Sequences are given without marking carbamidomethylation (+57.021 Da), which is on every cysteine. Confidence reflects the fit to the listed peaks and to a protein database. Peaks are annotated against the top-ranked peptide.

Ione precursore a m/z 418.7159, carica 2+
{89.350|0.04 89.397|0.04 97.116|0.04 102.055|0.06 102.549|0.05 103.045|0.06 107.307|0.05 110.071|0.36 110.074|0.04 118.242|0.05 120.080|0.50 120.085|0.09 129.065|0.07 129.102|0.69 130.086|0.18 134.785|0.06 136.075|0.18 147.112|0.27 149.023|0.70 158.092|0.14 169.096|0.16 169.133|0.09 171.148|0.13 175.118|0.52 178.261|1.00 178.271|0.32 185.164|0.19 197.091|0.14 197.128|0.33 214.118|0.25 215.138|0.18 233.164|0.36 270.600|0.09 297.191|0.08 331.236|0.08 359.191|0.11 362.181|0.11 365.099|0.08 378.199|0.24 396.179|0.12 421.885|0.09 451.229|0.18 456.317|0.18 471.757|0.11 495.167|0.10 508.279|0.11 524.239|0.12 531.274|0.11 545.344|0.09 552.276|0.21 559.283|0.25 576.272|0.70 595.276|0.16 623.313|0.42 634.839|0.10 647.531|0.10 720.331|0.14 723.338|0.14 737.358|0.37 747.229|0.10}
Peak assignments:
175.118 → y1
451.229 → y3
552.276 → y4
623.313 → y5
737.358 → y6
214.118 → b2
158.092 → y1-NH3
720.331 → y6-NH3
197.091 → b2-NH3
102.055 → imm. E
120.080 → imm. F
Best hit: VNATFER (near certain)
PTMs: none
Molecular formula: C36H57N11O12
Error: -1.9 ppm
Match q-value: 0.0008
Observed mass: 835.417 Da

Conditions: Baboons were injected in the striatum with small or large alpha-synuclein proteopathic seeds purified from Parkinson's disease brains to study prion-like spreading in primates. Proteomics of the putamen (local) and entorhinal cortex (distant) was performed to assess temporal and spatial responses to seed injection. Conditions of this sample: organism: Papio (baboon). Protease: trypsin. Note that the data were acquired on Orbitrap Fusion Lumos with HCD fragmentation.